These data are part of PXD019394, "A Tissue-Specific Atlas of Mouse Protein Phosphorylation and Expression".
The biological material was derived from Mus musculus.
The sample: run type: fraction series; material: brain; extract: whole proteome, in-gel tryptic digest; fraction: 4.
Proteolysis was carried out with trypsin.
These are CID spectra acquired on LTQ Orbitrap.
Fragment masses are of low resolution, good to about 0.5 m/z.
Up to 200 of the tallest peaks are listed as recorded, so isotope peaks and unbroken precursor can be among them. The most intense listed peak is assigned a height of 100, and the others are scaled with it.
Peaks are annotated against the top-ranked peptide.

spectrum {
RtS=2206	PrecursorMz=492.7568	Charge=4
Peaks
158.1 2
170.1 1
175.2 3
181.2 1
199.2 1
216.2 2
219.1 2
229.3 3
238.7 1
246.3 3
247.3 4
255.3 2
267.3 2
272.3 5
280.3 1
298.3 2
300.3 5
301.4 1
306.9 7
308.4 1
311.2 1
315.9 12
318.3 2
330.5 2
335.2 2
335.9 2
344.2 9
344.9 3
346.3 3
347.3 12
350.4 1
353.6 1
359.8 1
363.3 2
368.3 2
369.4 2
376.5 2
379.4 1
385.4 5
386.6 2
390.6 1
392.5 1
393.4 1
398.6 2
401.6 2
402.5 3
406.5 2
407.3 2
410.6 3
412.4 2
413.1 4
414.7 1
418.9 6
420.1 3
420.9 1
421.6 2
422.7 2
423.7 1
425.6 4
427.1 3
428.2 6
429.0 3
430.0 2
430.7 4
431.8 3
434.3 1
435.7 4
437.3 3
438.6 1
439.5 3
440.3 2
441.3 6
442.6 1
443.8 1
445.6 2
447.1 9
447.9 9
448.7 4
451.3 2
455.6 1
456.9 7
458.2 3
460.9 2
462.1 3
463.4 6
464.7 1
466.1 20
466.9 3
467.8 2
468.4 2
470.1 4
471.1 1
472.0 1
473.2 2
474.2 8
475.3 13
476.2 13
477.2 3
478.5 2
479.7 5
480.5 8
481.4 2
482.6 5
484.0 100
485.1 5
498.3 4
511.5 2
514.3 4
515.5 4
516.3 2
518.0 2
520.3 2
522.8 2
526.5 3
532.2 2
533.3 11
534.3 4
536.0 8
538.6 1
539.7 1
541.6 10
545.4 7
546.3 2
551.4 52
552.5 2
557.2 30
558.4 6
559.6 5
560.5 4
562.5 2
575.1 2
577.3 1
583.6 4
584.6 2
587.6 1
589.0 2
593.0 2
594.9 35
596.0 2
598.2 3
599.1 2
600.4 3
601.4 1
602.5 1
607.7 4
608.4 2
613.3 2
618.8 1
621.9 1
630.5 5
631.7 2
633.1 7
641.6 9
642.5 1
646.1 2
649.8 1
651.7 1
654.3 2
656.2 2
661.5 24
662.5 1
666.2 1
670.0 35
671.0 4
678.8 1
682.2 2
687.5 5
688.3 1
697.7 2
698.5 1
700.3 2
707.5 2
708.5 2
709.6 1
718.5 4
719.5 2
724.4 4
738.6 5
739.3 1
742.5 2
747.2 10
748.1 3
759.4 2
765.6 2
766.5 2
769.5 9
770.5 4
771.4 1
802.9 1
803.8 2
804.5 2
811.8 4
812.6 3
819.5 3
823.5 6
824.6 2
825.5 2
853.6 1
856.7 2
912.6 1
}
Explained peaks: 175.2 = y1, 347.3 = y3, 533.3 = y5, 315.9 = y6(2+), 344.2 = y7(2+), 557.2 = y15(3+), 641.6 = b10(2+), 670.0 = b11(2+), 447.1 = b11(3+), 747.2 = b13(2+), 541.6 = b14(3+) or y10-H2O(2+), 534.3 = y5+i
Sequence: WLQKPQSHLYGPGETAR
Confidence in the match: near certain, 99%
Lower-ranked matches: none
PTMs: none
Error: -1.6 ppm
Backbone bonds with an ion: 7 of 16
Observed mass: 1966.998 Da
Termini: one end was not made by the enzyme
Order taken from the database: W1-L2, Q3-Y10, T15-A16